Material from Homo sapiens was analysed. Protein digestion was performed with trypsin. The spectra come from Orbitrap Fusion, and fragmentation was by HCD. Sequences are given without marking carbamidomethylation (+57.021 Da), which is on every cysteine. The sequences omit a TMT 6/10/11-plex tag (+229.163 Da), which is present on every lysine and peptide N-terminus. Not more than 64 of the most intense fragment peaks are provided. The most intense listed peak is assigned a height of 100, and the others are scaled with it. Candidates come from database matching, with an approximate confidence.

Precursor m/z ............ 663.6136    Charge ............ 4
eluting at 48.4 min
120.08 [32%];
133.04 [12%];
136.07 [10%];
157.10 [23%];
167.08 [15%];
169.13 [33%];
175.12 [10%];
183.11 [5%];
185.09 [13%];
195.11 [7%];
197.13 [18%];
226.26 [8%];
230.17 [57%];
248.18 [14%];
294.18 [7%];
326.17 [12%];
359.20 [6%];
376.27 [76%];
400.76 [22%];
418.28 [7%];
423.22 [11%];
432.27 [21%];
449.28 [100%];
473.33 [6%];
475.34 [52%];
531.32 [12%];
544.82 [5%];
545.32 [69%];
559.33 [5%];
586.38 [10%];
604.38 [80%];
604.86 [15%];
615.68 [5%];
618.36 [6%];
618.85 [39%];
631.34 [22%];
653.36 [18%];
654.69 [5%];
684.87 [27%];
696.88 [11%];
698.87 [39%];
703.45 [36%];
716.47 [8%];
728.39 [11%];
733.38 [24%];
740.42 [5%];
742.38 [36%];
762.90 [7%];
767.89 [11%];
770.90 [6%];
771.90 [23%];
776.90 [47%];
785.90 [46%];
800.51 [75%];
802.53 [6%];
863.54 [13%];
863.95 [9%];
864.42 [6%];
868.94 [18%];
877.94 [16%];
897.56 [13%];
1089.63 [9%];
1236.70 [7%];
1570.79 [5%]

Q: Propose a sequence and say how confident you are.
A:
- EKFPEFCSSPSPPVEVK - 0.99

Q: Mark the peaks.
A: [(376.27, "y1 +K"), (475.34, "y2 +V"), (604.38, "y3 +E"), (703.45, "y4 +V"), (800.51, "y5 +P"), (400.76, "y5²⁺"), (897.56, "y6 +P"), (449.28, "y6²⁺"), (716.47, "b2 +EK"), (432.27, "b3²⁺ +F"), (1089.63, "b5 +PE"), (545.32, "b5²⁺"), (1236.70, "b6 +F"), (618.85, "b6²⁺"), (698.87, "b7²⁺ +C"), (742.38, "b8²⁺ +S"), (1570.79, "b9 +S"), (785.90, "b9²⁺"), (877.94, "b11²⁺ +PS"), (586.38, "y3-H2O"), (294.18, "y3-NH3²⁺"), (733.38, "b8-H2O²⁺"), (776.90, "b9-H2O²⁺"), (868.94, "b11-H2O²⁺"), (157.10, "internal SP-CO"), (167.08, "internal SP-H2O"), (169.13, "internal PV-CO"), (185.09, "internal SP"), (195.11, "internal PP"), (197.13, "internal PV"), (326.17, "internal PVE"), (423.22, "internal PPVE"), (120.08, "immonium F"), (133.04, "immonium C(cam)"), (230.17, "cleaved tag")]

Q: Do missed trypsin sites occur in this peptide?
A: Total missed: 1 (after K2).

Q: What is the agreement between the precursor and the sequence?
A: The error is -1.2 ppm, given a calculated m/z of 663.6144.

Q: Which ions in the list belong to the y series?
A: y1, y2, y3, y4, y5 and y6.

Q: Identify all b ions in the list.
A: b2, b3, b5, b6, b7, b8, b9 and b11.